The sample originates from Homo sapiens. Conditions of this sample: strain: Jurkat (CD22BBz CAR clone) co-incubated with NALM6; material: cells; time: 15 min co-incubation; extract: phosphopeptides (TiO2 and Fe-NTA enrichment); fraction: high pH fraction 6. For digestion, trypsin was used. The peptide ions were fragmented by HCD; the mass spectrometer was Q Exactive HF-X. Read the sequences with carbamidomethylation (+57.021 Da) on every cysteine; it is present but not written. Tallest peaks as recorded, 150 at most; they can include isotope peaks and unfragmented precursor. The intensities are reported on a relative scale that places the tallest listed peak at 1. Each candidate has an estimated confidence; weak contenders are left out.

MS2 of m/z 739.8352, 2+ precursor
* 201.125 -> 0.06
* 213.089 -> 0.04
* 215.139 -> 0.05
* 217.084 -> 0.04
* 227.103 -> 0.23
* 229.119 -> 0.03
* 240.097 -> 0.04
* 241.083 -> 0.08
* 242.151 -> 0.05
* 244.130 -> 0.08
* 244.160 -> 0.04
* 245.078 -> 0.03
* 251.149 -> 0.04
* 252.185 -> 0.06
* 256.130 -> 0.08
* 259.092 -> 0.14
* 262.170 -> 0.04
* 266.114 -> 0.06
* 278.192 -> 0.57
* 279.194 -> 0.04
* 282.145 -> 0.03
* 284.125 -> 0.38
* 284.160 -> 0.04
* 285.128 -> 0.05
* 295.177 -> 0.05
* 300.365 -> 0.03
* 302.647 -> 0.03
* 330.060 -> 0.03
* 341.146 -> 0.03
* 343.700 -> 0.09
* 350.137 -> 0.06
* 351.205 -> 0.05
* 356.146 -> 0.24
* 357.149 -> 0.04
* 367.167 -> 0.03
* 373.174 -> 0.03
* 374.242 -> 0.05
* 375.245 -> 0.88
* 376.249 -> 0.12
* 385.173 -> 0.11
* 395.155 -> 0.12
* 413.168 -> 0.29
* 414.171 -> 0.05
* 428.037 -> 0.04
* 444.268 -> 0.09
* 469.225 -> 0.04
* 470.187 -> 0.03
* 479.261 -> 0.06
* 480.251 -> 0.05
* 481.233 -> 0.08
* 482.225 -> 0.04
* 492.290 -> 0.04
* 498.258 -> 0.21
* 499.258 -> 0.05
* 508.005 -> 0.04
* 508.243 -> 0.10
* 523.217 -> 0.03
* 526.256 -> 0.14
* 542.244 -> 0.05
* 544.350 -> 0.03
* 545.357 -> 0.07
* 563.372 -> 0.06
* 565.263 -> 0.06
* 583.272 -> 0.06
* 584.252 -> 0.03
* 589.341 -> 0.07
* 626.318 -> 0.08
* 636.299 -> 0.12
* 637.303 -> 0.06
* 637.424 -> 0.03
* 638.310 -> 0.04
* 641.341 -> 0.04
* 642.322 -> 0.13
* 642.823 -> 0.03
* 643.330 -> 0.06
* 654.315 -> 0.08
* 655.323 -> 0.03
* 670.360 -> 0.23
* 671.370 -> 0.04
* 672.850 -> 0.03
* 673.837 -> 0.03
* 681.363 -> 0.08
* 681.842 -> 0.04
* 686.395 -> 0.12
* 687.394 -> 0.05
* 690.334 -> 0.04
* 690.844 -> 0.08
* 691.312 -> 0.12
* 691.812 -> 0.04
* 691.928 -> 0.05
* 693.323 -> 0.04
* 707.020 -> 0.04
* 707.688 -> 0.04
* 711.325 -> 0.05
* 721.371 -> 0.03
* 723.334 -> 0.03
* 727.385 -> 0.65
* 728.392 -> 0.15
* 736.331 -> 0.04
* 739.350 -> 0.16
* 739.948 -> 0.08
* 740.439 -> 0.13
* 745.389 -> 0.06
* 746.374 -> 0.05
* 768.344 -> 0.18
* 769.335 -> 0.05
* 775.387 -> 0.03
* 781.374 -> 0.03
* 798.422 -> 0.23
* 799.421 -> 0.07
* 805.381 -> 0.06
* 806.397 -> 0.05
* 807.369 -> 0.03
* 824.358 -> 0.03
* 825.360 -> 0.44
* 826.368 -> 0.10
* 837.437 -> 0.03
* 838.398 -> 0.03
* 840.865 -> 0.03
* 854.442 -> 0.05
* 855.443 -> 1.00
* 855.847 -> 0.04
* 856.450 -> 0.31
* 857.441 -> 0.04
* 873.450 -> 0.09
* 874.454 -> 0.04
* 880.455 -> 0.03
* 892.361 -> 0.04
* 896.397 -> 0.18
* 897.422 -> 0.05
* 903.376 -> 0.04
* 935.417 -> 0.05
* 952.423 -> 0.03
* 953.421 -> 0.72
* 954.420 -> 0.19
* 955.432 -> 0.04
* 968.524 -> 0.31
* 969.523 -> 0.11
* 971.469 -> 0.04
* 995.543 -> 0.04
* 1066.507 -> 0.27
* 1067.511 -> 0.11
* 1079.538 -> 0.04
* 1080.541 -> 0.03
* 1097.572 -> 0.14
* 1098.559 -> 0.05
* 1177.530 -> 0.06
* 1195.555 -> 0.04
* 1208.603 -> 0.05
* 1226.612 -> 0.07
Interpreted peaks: y2 = 278.192; y3 = 375.245; y4 = 542.244; y6 = 768.344; y7 = 825.360; y8 = 896.397; y9 = 953.421; y10 = 1066.507; y11 = 1195.555; b3 = 284.125; b4 = 413.168; b5 = 526.256; b6 = 583.272; b7 = 654.315; b8 = 711.325; y4-H3PO4 = 444.268; y6-H3PO4 = 670.360; y7-H3PO4 = 727.385; y8-H3PO4 = 798.422; y9-H3PO4 = 855.443; y9-H2O = 935.417; y10-H3PO4 = 968.524; y11-H3PO4 = 1097.572; y11-H2O = 1177.530; y12-H3PO4 = 1226.612; b3-H2O = 266.114; b4-H2O = 395.155; b5-H2O = 508.243; b6-H2O = 565.263; b7-H2O = 636.299; b8-H2O = 693.323; a3 = 256.130; a4 = 385.173; a5 = 498.258; a7 = 626.318; prec-H3PO4(2+) = 690.844; int(PE) = 227.103; int(EE-H2O) = 241.083; int(LGA) = 242.151; int(EE) = 259.092; int(PEE) = 356.146; y2 iso1 = 279.194; b3 iso1 = 285.128; int(PEE) iso1 = 357.149; y3 iso1 = 376.249; b4 iso1 = 414.171; a5 iso1 = 499.258; b7-H2O iso1 = 637.303; b7-H2O iso2 = 638.310; b7 iso1 = 655.323; y7-H3PO4 iso1 = 728.392; y8-H3PO4 iso1 = 799.421; y7 iso1 = 826.368; y9-H3PO4 iso1 = 856.450; y9 iso1 = 954.420; y10-H3PO4 iso1 = 969.523; y10 iso1 = 1067.511
Likeliest peptide: GPEELGAGPES(+79.97)PPR(+6.02)
Match confidence: almost certain
PTMs: phosphorylation on S11 and a heavy SILAC label on R14 | Precursor error: +0.9 ppm | Intensity explained: 70% | Protein: BEN domain-containing protein 5 (BEND5, Q7L4P6) | Protein positions: 43-56 | Protein's organism: Homo sapiens | Observed mass: 1477.656 Da | Order taken from the database: G1-E3, P9-E10, P13-R14